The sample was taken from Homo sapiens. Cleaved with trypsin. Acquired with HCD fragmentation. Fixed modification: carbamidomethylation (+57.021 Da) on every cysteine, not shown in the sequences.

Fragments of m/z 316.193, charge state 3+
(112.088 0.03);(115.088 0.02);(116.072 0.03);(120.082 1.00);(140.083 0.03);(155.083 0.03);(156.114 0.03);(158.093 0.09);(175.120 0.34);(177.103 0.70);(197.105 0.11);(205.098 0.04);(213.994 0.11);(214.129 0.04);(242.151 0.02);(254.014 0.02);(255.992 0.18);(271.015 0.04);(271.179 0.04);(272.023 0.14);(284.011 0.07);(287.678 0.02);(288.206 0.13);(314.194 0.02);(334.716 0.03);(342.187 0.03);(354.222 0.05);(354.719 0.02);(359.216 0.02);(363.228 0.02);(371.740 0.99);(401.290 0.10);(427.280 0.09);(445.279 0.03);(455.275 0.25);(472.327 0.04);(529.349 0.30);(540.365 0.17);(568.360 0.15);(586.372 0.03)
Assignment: GFGRGALIR - 99%
Calculated mass: 945.5508 Da
Intensity explained: 70%
Cleavages seen: 7 of 8
Organism: Homo sapiens
Ions assigned: y1 +R (175.120), y2 +I (288.206), y3 +L (401.290), y4 +A (472.327), y5 +G (529.349), y7 2+ +GR (371.740), y8 2+ +F (445.279), b2 +GF (205.098), y1-NH3 (158.093), y2-NH3 (271.179), y6-NH3 2+ (334.716), y7-NH3 2+ (363.228), a2 (177.103), GR internal (214.129), GAL internal (242.151), imm. R-NH3 (112.088), imm. F (120.082)